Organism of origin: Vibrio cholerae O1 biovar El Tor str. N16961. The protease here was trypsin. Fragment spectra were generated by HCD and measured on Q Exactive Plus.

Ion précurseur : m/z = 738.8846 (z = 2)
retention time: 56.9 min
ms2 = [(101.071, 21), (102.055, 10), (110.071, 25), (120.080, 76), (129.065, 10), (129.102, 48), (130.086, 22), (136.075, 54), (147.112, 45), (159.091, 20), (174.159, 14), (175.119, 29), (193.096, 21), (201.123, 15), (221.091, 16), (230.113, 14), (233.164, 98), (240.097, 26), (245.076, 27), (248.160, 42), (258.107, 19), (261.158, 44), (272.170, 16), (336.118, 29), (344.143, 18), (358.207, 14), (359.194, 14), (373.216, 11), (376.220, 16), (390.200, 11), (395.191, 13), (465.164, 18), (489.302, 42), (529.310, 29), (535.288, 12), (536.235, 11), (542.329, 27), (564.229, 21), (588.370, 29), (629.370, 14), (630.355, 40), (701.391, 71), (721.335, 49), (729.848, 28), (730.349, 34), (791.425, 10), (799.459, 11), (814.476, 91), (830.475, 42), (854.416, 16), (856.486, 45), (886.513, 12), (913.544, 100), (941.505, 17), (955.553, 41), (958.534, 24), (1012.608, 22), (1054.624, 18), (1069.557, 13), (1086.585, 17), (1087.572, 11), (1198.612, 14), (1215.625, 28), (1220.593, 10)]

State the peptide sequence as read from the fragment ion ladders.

Given a precursor m/z of 738.8846 and a charge of 2+, the neutral mass equals 1475.755 Da.

Stepping through the y ions from the C-terminus, beginning from water plus a proton (19.018):
y1 175.119: +156.101 = R
y2 272.170: +97.051 = P
y3 373.216: +101.046 = T
y 529.310: +156.094 = tentatively R, or G + V, order unknown
y 630.355: +101.045 = T
y 701.391: +71.036 = A
y 814.476: +113.085 = L/I
y 913.544: +99.068 = V
y 1012.608: +99.064 = V
What remains between the final y ion and the whole peptide (MH+)? 464.15 = an unassigned stretch

Start at 1.007 (a proton) and follow the b series from the N-terminus:
b2 221.091: +220.084 = tentatively G + Y, order unknown
b3 336.118: +115.027 = D
b4 465.164: +129.046 = E
b5 564.229: +99.065 = V

So far the sequence reads <gap 220.084>DEVVLAT<gap 156.094>TPR, with masses in place of the unread parts. Each L may be isoleucine.

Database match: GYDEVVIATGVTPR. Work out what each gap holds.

220.084: GY, 220.085 by calculation
156.094: GV, 156.090 by calculation
Its calculated mass is 1475.762 Da, and the precursor gives 1475.755.

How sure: almost certain
Peak annotations: 913.544: y9, 814.476: y8, 701.391: y7, 136.075: Imm-Y, 630.355: y6, 175.119: y1, 529.310: y5, 336.118: b3, 1012.608: y10, 193.096: a2, 564.229: b5, 344.143: internal-DEV, 465.164: b4, 221.091: b2, 272.170: y2, 359.194: internal-TGVT, 230.113: internal-ATG, 373.216: y3, 536.235: a5, 102.055: Imm-E